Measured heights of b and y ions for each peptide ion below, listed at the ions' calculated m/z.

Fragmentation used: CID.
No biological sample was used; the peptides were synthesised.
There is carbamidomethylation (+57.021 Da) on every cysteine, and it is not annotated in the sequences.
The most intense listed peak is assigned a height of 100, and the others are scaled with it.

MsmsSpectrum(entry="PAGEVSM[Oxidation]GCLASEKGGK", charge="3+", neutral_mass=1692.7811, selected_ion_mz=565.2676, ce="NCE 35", peakList=[(169.097, 3, "b2"), (226.119, 3, "b3"), (261.156, 4, "y3"), (303.166, 2, "y6++"), (338.685, 4, "y7++"), (355.161, 7, "b4"), (389.251, 5, "y4"), (395.227, 3, "y8++"), (454.230, 9, "b5"), (475.242, 3, "y9++"), (503.753, 5, "y10++"), (518.293, 3, "y5"), (541.262, 2, "b6"), (577.271, 2, "y11++"), (605.325, 16, "y6"), (620.787, 13, "y12++"), (670.321, 22, "y13++"), (676.362, 21, "y7"), (688.297, 3, "b7"), (734.842, 13, "y14++"), (745.319, 3, "b8"), (763.353, 100, "y15++"), (774.345, 2, "b16++"), (789.446, 11, "y8"), (798.871, 49, "y16++"), (905.349, 6, "b9"), (1006.499, 3, "y10"), (1018.433, 2, "b10")])

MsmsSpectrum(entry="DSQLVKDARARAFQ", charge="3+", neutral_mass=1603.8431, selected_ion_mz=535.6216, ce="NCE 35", peakList=[(331.125, 1, "b3"), (410.233, 100, "y7++"), (444.209, 2, "b4"), (467.746, 4, "y8++"), (543.277, 1, "b5"), (581.328, 5, "y10++"), (637.870, 13, "y11++"), (656.360, 3, "b12++"), (671.372, 2, "b6"), (701.899, 3, "y12++"), (729.894, 5, "b13++"), (786.399, 31, "b7")])

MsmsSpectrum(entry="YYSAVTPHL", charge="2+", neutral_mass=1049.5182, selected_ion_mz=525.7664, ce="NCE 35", peakList=[(269.161, 7, "y2"), (327.134, 43, "b2"), (366.214, 10, "y3"), (414.166, 11, "b3"), (444.235, 2, "y8++"), (460.219, 80, "b8++"), (467.261, 55, "y4"), (485.203, 7, "b4"), (566.330, 27, "y5"), (584.271, 25, "b5"), (637.367, 13, "y6"), (685.319, 7, "b6"), (724.399, 100, "y7"), (887.462, 2, "y8"), (919.431, 5, "b8")])

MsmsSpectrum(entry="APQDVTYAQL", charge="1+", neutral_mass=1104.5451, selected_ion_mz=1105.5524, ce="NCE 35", peakList=[(412.183, 35, "b4"), (494.261, 15, "y4"), (511.251, 40, "b5"), (595.309, 35, "y5"), (612.299, 40, "b6"), (694.377, 10, "y6"), (775.362, 70, "b7"), (846.399, 70, "b8"), (937.463, 10, "y8"), (974.458, 100, "b9"), (1034.515, 15, "y9")])

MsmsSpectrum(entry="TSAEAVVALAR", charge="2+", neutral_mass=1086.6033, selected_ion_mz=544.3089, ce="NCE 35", peakList=[(175.119, 6, "y1"), (189.087, 12, "b2"), (246.156, 34, "y2"), (260.124, 4, "b3"), (265.176, 2, "y5++"), (350.229, 1, "y7++"), (359.240, 52, "y3"), (389.167, 24, "b4"), (414.751, 7, "y8++"), (430.277, 73, "y4"), (450.269, 24, "y9++"), (460.204, 29, "b5"), (493.785, 25, "y10++"), (529.346, 100, "y5"), (559.272, 37, "b6"), (628.414, 63, "y6"), (658.341, 42, "b7"), (699.451, 55, "y7"), (729.378, 31, "b8"), (828.494, 24, "y8"), (842.462, 35, "b9"), (899.531, 48, "y9"), (913.499, 11, "b10")])

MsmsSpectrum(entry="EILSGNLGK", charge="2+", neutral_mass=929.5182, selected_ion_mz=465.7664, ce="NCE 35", peakList=[(147.113, 5, "y1"), (204.134, 13, "y2"), (216.134, 1, "y4++"), (243.134, 10, "b2"), (244.645, 2, "y5++"), (288.161, 2, "y6++"), (317.218, 7, "y3"), (344.703, 67, "y7++"), (356.218, 8, "b3"), (401.245, 5, "y8++"), (431.261, 11, "y4"), (443.250, 8, "b4"), (488.283, 54, "y5"), (500.271, 2, "b5"), (575.315, 100, "y6"), (614.314, 2, "b6"), (688.399, 39, "y7"), (727.398, 2, "b7"), (784.420, 4, "b8"), (801.483, 2, "y8")])

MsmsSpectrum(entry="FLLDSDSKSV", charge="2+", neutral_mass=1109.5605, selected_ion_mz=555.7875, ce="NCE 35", peakList=[(205.118, 8, "y2"), (261.160, 49, "b2"), (333.213, 2, "y3"), (369.169, 5, "y7++"), (374.244, 11, "b3"), (420.245, 8, "y4"), (425.711, 8, "y8++"), (453.732, 2, "b8++"), (482.253, 2, "y9++"), (489.271, 14, "b4"), (497.248, 17, "b9++"), (535.272, 7, "y5"), (576.303, 4, "b5"), (622.304, 21, "y6"), (691.330, 9, "b6"), (737.331, 42, "y7"), (778.362, 5, "b7"), (850.415, 100, "y8"), (906.457, 22, "b8"), (963.499, 3, "y9"), (993.489, 12, "b9")])

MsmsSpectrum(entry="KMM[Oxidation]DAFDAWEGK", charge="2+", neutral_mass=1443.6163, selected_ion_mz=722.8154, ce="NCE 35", peakList=[(333.177, 12, "y3"), (519.256, 20, "y4"), (522.205, 32, "b4"), (590.293, 100, "y5"), (593.242, 12, "b5"), (649.763, 8, "b11++"), (658.768, 32, "y11++"), (705.320, 56, "y6"), (740.311, 8, "b6"), (852.389, 36, "y7"), (855.338, 68, "b7"), (923.426, 64, "y8"), (926.375, 20, "b8"), (1038.453, 36, "y9"), (1112.454, 24, "b9"), (1185.488, 24, "y10"), (1241.497, 48, "b10"), (1298.518, 12, "b11"), (1316.529, 56, "y11")])

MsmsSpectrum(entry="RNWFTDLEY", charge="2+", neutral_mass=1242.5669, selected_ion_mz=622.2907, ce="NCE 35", peakList=[(182.081, 13, "y1"), (271.151, 4, "b2"), (311.124, 14, "y2"), (410.690, 6, "b6++"), (424.208, 4, "y3"), (457.231, 5, "b3"), (467.233, 15, "b7++"), (531.754, 100, "b8++"), (539.235, 7, "y4"), (604.299, 32, "b4"), (640.282, 7, "y5"), (705.347, 13, "b5"), (787.351, 4, "y6"), (820.374, 14, "b6"), (933.458, 47, "b7"), (973.430, 2, "y7"), (1062.500, 62, "b8")])

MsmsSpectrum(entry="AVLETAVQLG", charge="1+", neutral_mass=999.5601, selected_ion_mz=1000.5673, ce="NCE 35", peakList=[(514.287, 2, "b5"), (585.324, 8, "b6"), (684.393, 23, "b7"), (812.451, 24, "b8"), (830.462, 2, "y8"), (925.535, 100, "b9")])

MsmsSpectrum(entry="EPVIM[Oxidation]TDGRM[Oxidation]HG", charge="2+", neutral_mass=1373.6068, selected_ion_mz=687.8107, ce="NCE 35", peakList=[(326.171, 14, "b3"), (360.134, 5, "y3"), (439.255, 14, "b4"), (468.687, 19, "y8++"), (516.235, 10, "y4"), (525.229, 33, "y9++"), (573.256, 71, "y5"), (574.763, 24, "y10++"), (586.291, 10, "b5"), (623.289, 100, "y11++"), (650.295, 29, "b11++"), (789.331, 29, "y7"), (802.365, 14, "b7"), (936.366, 29, "y8"), (1049.450, 19, "y9")])